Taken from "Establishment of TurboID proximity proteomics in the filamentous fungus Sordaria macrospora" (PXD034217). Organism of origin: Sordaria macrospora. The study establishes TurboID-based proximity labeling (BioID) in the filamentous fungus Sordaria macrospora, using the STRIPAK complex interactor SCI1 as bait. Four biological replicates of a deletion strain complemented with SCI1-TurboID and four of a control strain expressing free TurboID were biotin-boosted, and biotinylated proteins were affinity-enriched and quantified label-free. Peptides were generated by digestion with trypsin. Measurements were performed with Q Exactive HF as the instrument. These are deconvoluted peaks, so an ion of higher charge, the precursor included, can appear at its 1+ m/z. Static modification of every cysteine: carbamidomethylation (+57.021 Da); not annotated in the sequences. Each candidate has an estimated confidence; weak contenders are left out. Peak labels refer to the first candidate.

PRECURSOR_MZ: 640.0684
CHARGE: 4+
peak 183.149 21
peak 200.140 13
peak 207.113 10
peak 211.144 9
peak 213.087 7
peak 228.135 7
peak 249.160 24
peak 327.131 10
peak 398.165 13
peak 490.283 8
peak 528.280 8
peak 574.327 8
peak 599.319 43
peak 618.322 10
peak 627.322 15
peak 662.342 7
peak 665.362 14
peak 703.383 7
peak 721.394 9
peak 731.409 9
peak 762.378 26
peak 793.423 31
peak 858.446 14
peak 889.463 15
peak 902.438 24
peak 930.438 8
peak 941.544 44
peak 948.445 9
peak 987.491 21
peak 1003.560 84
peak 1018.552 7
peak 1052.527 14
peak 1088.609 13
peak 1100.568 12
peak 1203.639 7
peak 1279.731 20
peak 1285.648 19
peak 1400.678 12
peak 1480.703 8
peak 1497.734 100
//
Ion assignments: 574.327 = y5; 721.394 = y6; 858.446 = y7; 987.491 = y8; 1100.568 = y9; 1285.648 = y11; 1400.678 = y12; 1497.734 = y13; 200.140 = y2-H2O; 703.383 = y6-H2O; 1480.703 = y13-NH3; 930.438 = b10-NH3; 228.135 = int GVA; 327.131 = int PDN; 398.165 = int PDNA
Rank 1: RGANGVAYASLPDNAIEHFVEQAK
Conf.: 0.90
Lower-ranked matches: none found
PTMs: none
Calculated monoisotopic mass: 2556.2721 Da
Share of listed intensity explained: 35%
Cleavages seen: 8 of 23
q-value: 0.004
From protein: Pyruvate carboxylase (SMACR_05967, A0A8S8ZUM7)
Protein's organism: Sordaria macrospora
Termini: one end was not made by the enzyme
Stretches of unproven order: R1-L11, N14-A15, V20-K24